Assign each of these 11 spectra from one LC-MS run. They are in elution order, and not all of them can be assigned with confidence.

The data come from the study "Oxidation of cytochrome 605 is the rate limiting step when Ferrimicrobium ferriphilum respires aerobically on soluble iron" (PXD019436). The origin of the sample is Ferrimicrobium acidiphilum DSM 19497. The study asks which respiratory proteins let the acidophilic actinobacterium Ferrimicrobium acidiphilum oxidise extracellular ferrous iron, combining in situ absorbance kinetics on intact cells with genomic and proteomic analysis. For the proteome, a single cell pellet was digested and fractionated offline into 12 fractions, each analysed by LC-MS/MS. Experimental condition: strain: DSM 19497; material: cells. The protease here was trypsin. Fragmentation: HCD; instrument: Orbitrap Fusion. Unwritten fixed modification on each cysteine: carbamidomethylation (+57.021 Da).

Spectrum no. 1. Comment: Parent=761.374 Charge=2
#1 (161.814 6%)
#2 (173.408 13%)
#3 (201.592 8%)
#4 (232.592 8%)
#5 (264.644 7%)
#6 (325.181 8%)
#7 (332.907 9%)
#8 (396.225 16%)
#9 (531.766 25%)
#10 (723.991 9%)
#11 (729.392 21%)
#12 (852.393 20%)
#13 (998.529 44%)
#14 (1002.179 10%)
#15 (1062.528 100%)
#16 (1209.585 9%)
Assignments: y7 852.39, y9 +PL 1062.53, y9++ 531.77, y9-CH4SO 998.53, b5-CH4SO 396.23
Possible sequences: {"LAAGM[+15.9949]PLQM[+15.9949]DSTVR": "tentative"}

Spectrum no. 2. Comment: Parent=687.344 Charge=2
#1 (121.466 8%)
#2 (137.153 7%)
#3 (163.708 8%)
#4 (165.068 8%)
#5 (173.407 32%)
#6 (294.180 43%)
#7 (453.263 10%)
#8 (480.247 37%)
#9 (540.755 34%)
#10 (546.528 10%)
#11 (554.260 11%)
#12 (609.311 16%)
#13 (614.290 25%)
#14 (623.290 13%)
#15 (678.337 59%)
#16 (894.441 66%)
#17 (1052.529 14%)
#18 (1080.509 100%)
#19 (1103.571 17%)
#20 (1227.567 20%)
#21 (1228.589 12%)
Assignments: y2 +FK 294.18, y4 +GE 480.25, b5 609.31, b8 +LGD 894.44, b10 +GE 1080.51, b10++ 540.76, b11 +F 1227.57, b11++ 614.29, prec-H2O++ 678.34
Possible sequences: {"HRESVLGDGEFK": "good"}
Protein's organism: Ferrimicrobium acidiphilum

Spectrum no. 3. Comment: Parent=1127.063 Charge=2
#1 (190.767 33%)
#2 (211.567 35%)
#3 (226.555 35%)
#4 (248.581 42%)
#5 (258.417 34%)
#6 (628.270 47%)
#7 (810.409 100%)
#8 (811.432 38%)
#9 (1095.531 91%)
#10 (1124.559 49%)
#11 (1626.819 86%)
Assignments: y7 810.41, y11 1124.56
Possible sequences: {"GQILTANGQVM[+15.9949]AGSVPSTSQYK": "tentative"}

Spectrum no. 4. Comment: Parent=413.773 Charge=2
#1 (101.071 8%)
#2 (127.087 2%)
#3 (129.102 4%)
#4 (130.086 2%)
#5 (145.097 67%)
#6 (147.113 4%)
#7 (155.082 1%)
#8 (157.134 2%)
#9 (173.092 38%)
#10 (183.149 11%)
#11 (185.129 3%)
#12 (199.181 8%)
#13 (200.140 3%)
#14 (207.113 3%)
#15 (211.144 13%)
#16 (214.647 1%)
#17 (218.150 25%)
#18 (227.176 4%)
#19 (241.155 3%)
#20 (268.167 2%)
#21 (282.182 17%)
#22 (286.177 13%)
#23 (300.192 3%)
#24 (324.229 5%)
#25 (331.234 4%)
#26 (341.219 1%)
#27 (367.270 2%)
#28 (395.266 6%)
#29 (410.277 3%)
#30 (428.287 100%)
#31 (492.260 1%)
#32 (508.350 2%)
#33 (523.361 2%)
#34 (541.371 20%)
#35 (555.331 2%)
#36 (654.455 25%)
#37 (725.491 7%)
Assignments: y1 +K 147.11, y2 +A 218.15, y3 +I 331.23, y4 +P 428.29, y4++ 214.65, y5 +I 541.37, y6 +L 654.46, y7 +A 725.49, b2 +TA 173.09, b3 +L 286.18, y1-H2O 129.10, y1-NH3 130.09, y2-H2O 200.14, y4-H2O 410.28, b2-H2O 155.08, b3-H2O 268.17, a2 145.10, int(AL-CO) 157.13, int(IP-CO) 183.15, int(AL) 185.13, int(LI-CO) 199.18, int(IP) 211.14, int(LI) 227.18, int(PIA) 282.18, int(LIP) 324.23, int(ALIP) 395.27
Possible sequences: {"TALIPIAK": "firm"}
Protein's organism: Ferrimicrobium acidiphilum

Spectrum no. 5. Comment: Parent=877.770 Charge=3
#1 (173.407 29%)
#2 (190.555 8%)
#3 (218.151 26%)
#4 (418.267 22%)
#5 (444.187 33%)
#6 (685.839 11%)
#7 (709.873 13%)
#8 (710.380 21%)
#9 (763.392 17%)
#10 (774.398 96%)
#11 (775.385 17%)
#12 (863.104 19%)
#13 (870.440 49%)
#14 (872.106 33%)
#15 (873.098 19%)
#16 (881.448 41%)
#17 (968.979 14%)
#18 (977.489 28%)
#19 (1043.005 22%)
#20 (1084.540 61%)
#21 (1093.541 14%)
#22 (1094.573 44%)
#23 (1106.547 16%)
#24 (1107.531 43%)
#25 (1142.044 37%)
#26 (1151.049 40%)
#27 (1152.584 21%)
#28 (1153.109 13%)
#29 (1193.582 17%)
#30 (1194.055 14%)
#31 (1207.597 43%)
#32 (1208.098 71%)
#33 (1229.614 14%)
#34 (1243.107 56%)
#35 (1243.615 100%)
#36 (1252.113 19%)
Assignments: y2 +AK 218.15, y4 +SL 418.27, y10 1106.55, y13++ +GVR 709.87, y14++ +E 774.40, y16++ +VD 881.45, y20++ 1094.57, b4 444.19, b8 870.44, b10 +VD 1084.54, b14++ 763.39, b18++ 977.49, b19++ +M 1043.01, b20++ +E 1107.53, b21++ +S 1151.05, b22++ +L 1207.60, b23++ +A 1243.11, y23-NH3++ 1229.61, b18-NH3++ 968.98, b21-H2O++ 1142.04, prec-NH3+++ 872.11, y13++ isotope 710.38, b22++ isotope 1208.10, b23++ isotope 1243.62
Possible sequences: {"RGDDVIVDVDEGVRPETTMESLAK": "good"}
Protein's organism: Ferrimicrobium acidiphilum

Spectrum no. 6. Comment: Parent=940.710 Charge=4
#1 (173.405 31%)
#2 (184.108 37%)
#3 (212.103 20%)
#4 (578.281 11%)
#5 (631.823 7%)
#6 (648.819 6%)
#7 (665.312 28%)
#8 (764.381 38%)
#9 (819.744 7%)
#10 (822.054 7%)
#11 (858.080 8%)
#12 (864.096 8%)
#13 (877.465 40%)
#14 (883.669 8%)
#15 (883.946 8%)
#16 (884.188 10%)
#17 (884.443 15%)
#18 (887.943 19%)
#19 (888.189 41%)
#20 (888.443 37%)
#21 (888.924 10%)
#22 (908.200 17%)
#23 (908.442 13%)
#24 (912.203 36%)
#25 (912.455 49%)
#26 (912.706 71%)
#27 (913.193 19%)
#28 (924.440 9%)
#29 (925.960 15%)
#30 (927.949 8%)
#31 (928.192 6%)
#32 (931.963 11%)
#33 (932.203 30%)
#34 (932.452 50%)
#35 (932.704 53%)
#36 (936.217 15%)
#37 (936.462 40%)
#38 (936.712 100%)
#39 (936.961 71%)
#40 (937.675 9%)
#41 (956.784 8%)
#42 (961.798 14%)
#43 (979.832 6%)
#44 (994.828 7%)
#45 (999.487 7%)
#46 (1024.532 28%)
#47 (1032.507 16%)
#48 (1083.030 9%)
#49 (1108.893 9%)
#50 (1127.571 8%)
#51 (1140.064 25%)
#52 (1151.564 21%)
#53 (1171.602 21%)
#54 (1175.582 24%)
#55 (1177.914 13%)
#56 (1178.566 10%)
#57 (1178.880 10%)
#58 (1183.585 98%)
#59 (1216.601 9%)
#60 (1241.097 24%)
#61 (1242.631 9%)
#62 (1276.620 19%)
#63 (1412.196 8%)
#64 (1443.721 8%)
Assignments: y6 578.28, y7 +S 665.31, y8 +V 764.38, y9 +I 877.47, y10 +F 1024.53, y11 +F 1171.60, y14 +GSQ 1443.72, y20++ 1032.51, y21++ +T 1083.03, y22++ +N 1140.06, y23++ +A 1175.58, y24++ +M 1241.10, y25++ +A 1276.62, y28++ +GTI 1412.20, y35+++ 1183.59, y35++++ 887.94, y36++++ +P 912.20, b2 +NP 212.10, b28+++ 961.80, b29+++ +I 999.49, b13-NH3++ 631.82, b19-H2O++ 932.45, b24-H2O++ 1178.57, a2 184.11, prec-H2O++++ 936.22, prec-NH3++++ 936.46, y35++++ isotope 888.19, y35++++ 2nd isotope 888.44, y36++++ isotope 912.46, y36++++ 2nd isotope 912.71, prec-NH3++++ isotope 936.71, prec-NH3++++ 2nd isotope 936.96
Possible sequences: {"NPPAGSYHLGTIAMANTGKPHSNGSQFFIVSGTSGEK": "good"}
Protein's organism: Ferrimicrobium acidiphilum

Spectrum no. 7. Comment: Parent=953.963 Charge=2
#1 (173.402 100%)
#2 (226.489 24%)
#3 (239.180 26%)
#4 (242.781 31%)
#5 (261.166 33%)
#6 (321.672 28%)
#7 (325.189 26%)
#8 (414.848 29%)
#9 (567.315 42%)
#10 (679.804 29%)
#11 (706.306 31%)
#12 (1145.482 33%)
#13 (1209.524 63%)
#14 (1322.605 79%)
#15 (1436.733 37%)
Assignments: y6 706.31, y10 1209.52, y11 +I 1322.61, b6-H2O 567.32
Possible sequences: {"EGAITLIEQM[+15.9949]VNDSQSR": "tentative"}

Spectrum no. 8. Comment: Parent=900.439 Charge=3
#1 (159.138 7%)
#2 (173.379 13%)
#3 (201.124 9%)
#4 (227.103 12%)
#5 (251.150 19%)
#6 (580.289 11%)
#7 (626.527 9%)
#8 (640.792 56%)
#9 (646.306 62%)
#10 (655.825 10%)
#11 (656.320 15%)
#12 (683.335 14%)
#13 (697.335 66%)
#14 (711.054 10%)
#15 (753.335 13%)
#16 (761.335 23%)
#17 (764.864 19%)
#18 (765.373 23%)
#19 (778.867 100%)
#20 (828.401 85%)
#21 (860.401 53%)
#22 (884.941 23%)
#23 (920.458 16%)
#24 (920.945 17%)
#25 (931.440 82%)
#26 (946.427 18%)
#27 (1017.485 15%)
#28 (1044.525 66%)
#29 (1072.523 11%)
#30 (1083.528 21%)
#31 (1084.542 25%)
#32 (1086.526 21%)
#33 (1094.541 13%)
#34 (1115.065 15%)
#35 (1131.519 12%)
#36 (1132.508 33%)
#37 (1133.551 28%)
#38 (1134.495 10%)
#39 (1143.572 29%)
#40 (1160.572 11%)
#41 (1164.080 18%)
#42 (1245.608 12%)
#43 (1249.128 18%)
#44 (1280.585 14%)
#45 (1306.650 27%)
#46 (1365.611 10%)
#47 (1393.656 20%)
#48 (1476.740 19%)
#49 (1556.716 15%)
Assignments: y6 646.31, y7 +D 761.34, y8 +V 860.40, y9 +A 931.44, y10 +I 1044.53, y12 +YV 1306.65, b2 +IH 251.15, b6 753.34, b11 1280.59, b11++ 640.79, b12 +I 1393.66, b12++ 697.34, b13 +Y 1556.72, b13++ 778.87, b14++ +V 828.40, b15++ +I 884.94, b16++ +A 920.46, int(PE) 227.10
Possible sequences: {"IHYDSHPMIGEIYVIAVDPEDTGK": "good"}
Protein's organism: Ferrimicrobium acidiphilum

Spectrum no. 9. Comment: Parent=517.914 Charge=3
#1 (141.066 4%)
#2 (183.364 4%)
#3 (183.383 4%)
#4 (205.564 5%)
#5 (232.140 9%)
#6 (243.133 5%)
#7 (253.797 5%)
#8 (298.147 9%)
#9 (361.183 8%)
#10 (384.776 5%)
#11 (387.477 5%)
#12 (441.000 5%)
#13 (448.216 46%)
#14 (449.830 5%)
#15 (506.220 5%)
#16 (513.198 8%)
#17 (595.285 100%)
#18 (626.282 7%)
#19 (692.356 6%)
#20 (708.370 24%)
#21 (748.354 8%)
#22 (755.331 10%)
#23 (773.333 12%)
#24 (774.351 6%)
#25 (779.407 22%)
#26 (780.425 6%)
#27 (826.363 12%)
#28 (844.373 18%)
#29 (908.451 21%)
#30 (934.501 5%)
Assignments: y2 +GR 232.14, y3 +E 361.18, y4 +S 448.22, y5 +F 595.29, y5++ 298.15, y6 +L 708.37, y7 +A 779.41, y8 +E 908.45, b8 773.33, b9 +A 844.37, b6-H2O 513.20, b7-H2O 626.28, b9-H2O 826.36, int(IE) 243.13
Possible sequences: {"ADDGATIEALFSEGR": "firm"}
Protein's organism: Ferrimicrobium acidiphilum

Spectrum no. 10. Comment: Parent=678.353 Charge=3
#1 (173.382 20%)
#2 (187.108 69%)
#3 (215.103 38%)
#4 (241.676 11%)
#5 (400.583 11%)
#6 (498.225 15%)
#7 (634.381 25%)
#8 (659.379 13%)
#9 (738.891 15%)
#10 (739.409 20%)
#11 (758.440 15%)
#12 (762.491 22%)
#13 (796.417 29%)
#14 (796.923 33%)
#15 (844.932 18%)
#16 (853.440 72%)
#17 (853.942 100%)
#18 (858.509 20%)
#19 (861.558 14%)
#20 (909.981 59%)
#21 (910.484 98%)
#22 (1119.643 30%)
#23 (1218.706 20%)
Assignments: y7 762.49, y8 +V 861.56, y10 +EE 1119.64, y11 +V 1218.71, y14++ +DEE 796.42, y15++ +N 853.44, y16++ +I 909.98, b2 +DV 215.10, y15-NH3++ 844.93, a2 187.11, y14++ isotope 796.92, y15++ isotope 853.94, y16++ isotope 910.48
Possible sequences: {"DVINDEEVEEVFAVLGKK": "good"}
Protein's organism: Ferrimicrobium acidiphilum

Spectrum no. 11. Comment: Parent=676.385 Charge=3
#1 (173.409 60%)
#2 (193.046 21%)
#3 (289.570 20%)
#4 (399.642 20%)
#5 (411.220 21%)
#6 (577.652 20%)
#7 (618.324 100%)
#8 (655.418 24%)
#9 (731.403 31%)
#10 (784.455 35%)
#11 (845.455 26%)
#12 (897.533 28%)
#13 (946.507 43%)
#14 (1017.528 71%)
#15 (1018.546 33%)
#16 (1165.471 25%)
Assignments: y5 618.32, y6 +I 731.40, y7 +N 845.46, y8 +T 946.51, y9 +A 1017.53, b6 655.42, b7 +E 784.46, b8 +L 897.53, b4-H2O 411.22
Possible sequences: {"LDLSIIELIATNITDNIR": "good"}
Protein's organism: Ferrimicrobium acidiphilum